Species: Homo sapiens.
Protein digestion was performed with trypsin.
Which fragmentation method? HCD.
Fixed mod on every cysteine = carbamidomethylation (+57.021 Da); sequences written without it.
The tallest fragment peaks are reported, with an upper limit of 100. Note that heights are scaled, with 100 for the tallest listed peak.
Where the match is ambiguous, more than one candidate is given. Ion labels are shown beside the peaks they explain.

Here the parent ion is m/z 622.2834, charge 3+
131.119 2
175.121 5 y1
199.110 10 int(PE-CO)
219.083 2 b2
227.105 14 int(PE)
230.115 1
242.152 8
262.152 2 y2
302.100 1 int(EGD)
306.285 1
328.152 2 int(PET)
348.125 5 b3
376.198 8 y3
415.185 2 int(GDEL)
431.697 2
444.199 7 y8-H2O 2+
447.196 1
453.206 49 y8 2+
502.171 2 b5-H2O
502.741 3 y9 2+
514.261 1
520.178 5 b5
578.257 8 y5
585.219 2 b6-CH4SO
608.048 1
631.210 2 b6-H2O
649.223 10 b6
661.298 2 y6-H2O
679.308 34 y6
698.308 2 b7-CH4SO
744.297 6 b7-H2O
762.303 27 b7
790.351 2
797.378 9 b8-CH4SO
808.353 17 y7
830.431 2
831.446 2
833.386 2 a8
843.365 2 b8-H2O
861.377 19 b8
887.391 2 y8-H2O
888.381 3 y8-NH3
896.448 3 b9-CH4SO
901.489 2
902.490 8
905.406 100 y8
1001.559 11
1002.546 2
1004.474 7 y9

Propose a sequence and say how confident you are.
M[Oxidation]AEGDELVVPETSDNSR
Estimated confidence: very high, 99%